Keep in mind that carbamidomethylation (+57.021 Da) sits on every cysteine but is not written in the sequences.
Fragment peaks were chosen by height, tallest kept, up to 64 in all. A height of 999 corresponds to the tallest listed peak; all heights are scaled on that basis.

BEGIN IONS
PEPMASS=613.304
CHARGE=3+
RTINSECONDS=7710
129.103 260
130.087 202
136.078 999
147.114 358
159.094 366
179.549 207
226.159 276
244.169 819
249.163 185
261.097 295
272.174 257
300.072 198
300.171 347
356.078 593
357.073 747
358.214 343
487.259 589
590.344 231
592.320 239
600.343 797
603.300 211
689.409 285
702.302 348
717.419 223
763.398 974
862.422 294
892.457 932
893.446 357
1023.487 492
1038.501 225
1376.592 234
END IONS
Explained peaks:
mz,ion
147.114,y1
244.169,y2
358.214,y3
487.259,y4
600.343,y5
763.398,y6
892.457,y7
1023.487,y8
300.171,b2
702.302,b6
129.103,y1-H2O
130.087,y1-NH3
226.159,y2-H2O
272.174,a2
136.078,imm Y
159.094,imm W
Proposed peptide: IWGEDTLMEYLENPK (near certain, 99%)
Modifications: none; Elemental formula: C83H124N18O27S; Share of listed intensity explained: 65%; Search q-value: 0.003; Precursor neutral mass: 1836.890 Da; Specificity: one end was not made by the enzyme

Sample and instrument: The specimen is from Homo sapiens. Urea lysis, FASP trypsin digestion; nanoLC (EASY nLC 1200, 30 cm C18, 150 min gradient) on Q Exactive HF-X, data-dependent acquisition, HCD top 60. Recorded for this sample: strain: HK-2; material: cells; treatment: sodium oxalate. The protease used was trypsin. These are HCD spectra.